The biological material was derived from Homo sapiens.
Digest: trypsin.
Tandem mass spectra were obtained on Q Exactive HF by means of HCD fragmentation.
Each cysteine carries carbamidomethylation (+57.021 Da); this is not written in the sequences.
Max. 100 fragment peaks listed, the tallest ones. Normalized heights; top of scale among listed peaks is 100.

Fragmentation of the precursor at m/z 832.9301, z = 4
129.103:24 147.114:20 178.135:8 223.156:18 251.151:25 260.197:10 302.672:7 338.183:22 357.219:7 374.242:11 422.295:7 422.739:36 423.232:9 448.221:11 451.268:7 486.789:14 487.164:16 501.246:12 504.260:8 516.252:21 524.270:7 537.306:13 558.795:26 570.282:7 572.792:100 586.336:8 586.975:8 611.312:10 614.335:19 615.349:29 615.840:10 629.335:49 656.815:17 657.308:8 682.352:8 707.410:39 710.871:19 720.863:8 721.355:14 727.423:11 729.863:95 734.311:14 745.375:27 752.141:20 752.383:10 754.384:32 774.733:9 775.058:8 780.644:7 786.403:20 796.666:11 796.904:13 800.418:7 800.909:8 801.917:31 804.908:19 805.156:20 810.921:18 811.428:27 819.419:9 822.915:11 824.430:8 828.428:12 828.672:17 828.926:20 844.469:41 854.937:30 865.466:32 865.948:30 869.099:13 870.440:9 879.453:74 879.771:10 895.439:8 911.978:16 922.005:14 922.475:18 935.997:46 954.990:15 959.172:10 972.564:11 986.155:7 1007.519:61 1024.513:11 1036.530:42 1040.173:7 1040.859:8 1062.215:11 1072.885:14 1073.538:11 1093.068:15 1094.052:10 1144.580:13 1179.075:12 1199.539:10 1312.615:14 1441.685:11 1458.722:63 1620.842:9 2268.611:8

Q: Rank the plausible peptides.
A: LPDERGPLEHLYSLHIPNCDKHGLYNLK (prob. 99%)

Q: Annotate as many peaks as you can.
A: y1-H2O = 129.103, y1 = 147.114, internal-HL-CO = 223.156, internal-HL = 251.151, y2 = 260.197, internal-SLH = 338.183, y3-NH3 = 357.219, y3 = 374.242, y7(2+) = 422.739, internal-GLYN = 448.221, internal-SLHI = 451.268, y8(2+) = 486.789, internal-PNCD = 487.164, internal-HLYS = 501.246, b9(2+) = 504.260, y4 = 537.306, b10(2+) = 572.792, b5 = 611.312, b11(2+) = 629.335, y6 = 707.410, b12(2+) = 710.871, y12-H2O(2+) = 720.863, y12-NH3(2+) = 721.355, y12(2+) = 729.863, b13-H2O(2+) = 745.375, b13(2+) = 754.384, y19(3+) = 774.733, y13(2+) = 786.403, b14-H2O(2+) = 801.917, b14(2+) = 810.921, b14(2+) iso1 = 811.428, prec-H2O(4+) = 828.428, prec-NH3(4+) = 828.672, prec-NH3(4+) iso1 = 828.926, y7 = 844.469, y14(2+) = 854.937, b15-H2O(2+) = 870.440, b15(2+) = 879.453, b16(2+) = 935.997, y16(2+) = 954.990, y8 = 972.564, b9 = 1007.519, y17(2+) = 1036.530, y18(2+) = 1093.068, b10 = 1144.580, b20(2+) = 1179.075, y12-NH3 = 1441.685, y12 = 1458.722, b14 = 1620.842

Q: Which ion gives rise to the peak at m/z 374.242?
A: m/z 374.242 represents y3, namely the last 3 residues (NLK), charge 1+.

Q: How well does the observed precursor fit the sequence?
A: The calculated m/z is 832.9278, so the error is +2.7 ppm.

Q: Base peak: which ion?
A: The peak at m/z 572.792 comes from b10(2+), that is, the first 10 residues (LPDERGPLEH), charge 2+.

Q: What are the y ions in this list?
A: y1, y2, y3, y4, y6, y7, y8, y12, y13, y14, y16, y17, y18 and y19.